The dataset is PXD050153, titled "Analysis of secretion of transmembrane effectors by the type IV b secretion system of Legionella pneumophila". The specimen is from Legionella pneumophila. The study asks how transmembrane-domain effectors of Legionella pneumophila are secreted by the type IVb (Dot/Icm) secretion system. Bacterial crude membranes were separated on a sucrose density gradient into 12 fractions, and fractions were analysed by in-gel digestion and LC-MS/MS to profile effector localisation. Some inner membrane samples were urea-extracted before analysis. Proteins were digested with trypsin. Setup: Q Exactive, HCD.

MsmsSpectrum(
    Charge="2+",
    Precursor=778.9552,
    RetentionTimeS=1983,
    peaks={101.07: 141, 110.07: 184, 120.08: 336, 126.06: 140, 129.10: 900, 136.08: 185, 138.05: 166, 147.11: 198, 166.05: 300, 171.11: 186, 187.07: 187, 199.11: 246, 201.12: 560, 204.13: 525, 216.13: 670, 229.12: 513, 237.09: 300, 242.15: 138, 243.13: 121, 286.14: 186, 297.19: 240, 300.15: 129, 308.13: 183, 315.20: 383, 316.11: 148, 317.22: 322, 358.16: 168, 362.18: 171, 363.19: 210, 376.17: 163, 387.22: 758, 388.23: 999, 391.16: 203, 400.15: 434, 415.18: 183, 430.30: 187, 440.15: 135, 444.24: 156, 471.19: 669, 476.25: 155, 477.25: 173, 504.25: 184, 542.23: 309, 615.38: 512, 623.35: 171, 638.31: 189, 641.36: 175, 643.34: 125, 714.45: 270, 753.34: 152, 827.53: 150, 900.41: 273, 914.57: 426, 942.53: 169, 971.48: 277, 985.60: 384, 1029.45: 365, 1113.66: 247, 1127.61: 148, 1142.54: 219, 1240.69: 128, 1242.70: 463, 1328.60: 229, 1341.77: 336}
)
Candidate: SKVEQASLVGQLLGK
Confidence: confident
Alternatives: n/a
Formula: C68H121N19O22; Calculated monoisotopic mass: 1555.8934 Da; Mass error: +1.6 ppm; Matched intensity: 40%; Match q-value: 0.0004; Protein's organism: Legionella pneumophila; Order not fixed by the main ion series: S1-K2, G10-Q11
Fragment ions:
147.11 → y1
204.13 → y2
317.22 → y3
430.30 → y4
615.38 → y6
714.45 → y7
827.53 → y8
914.57 → y9
985.60 → y10
1113.66 → y11
1242.70 → y12
1341.77 → y13
216.13 → b2
315.20 → b3
444.24 → b4
643.34 → b6
942.53 → b9
1127.61 → b11
1240.69 → b12
129.10 → y1-H2O
199.11 → b2-NH3
297.19 → b3-H2O
101.07 → immonium Q